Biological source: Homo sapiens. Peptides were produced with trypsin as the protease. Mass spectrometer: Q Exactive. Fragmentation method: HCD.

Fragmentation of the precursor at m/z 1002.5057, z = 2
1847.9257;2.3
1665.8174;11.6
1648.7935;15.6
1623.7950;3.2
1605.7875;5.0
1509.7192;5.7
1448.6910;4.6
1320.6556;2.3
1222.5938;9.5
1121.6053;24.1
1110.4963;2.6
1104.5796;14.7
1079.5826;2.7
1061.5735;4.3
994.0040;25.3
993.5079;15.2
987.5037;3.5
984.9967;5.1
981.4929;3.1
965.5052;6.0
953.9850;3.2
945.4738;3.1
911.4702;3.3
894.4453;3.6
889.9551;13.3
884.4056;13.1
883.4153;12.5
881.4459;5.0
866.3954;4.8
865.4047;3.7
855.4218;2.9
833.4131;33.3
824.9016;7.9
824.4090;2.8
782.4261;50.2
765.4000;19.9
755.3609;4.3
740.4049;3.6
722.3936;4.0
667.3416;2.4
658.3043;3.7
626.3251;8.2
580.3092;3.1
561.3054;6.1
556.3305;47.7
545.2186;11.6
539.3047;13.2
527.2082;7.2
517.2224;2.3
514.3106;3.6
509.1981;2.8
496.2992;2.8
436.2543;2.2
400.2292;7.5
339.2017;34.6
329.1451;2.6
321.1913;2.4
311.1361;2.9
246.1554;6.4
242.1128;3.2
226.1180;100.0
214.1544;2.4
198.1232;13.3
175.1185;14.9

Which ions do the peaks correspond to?
| m/z | ion |
|---|---|
| 226.1180 | b_2 |
| 782.4261 | y_7 |
| 556.3305 | y_5 |
| 339.2017 | b_3 |
| 833.4131 | y_16^2+ |
| 994.0040 | prec-NH3^2+ |
| 1121.6053 | y_10 |
| 765.4000 | y_7-NH3 |
| 1648.7935 | y_16-NH3 |
| 993.5079 | prec-H2O^2+ |
| 175.1185 | y_1 |
| 1104.5796 | y_10-NH3 |
| 198.1232 | a_2 |
| 889.9551 | y_17^2+ |
| 539.3047 | y_5-NH3 |
| 883.4153 | b_9 |
| 545.2186 | int PGSSSE |
| 1665.8174 | y_16 |
| 1222.5938 | b_12 |
| 824.9016 | y_16-NH3^2+ |
| 246.1554 | y_2 |
| 561.3054 | y_10^2+ |
| 881.4459 | y_17-NH3^2+ |
| 866.3954 | b_9-NH3 |
| 1448.6910 | b_14 |
| 865.4047 | b_9-H2O |
| 894.4453 | y_8-NH3 |
| 911.4702 | y_8 |
| 242.1128 | int PGS |
| 953.9850 | y_18^2+ |
| 580.3092 | b_6 |
| 945.4738 | y_18-NH3^2+ |
| 855.4218 | a_9 |
| 824.4090 | y_16-H2O^2+ |
| 329.1451 | int PGSS |
| 321.1913 | b_3-H2O |
| 667.3416 | b_7 |
| 1320.6556 | y_12-NH3 |
| 436.2543 | b_4 |

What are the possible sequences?
PQLPGSSSEPLEPEPGRAR (90%)

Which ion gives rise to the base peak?
You are looking at b_2 at m/z 226.1180, which corresponds to the first 2 residues (PQ), charge 1+.

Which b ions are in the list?
b2, b3, b4, b6, b7, b9, b12 and b14.